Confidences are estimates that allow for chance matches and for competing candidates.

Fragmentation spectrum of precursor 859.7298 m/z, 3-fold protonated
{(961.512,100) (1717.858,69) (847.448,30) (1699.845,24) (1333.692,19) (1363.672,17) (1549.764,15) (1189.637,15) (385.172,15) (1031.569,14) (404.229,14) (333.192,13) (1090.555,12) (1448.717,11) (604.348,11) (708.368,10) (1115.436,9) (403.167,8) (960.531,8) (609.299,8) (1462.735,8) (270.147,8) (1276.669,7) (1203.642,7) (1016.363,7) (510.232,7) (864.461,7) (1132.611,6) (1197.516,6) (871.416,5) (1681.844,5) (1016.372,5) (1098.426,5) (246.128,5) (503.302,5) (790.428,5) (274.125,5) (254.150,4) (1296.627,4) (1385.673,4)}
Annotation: 510.23 [y4], 609.30 [y5], 708.37 [y6], 864.46 [y8], 961.51 [y9], 1090.56 [y10], 1203.64 [y11], 1363.67 [y12], 1462.74 [y13], 1016.37 [b8], 1115.44 [b9], 246.13 [C[+57.0215]L-CO internal], 254.15 [PGV internal], 274.13 [C[+57.0215]L internal], 403.17 [C[+57.0215]LE internal]
Top candidate: EQWDD[+57.0215]GNNVVC[+57.0215]LEPGVVVGYDR (very low, 20%); EQWD[+57.0215]DGNNVVC[+57.0215]LEPGVVVGYDR (very low, 20%); [+57.0215]-EQWDDGNNVVC[+57.0215]LEPGVVVGYDR (very low, 20%); E[+57.0215]QWDDGNNVVC[+57.0215]LEPGVVVGYDR (very low, 15%)
Observed mass: 2576.168 Da

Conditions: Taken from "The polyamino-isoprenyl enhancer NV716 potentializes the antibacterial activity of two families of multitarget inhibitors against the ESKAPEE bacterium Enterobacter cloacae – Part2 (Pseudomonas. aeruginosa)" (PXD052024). The sample under study is from Pseudomonas aeruginosa BWHPSA046. The enzyme used for digestion was trypsin. The mass spectrometer used for acquisition was Q Exactive Plus. Multiply charged fragments may be listed at their singly charged m/z, since the data were charge-deconvoluted.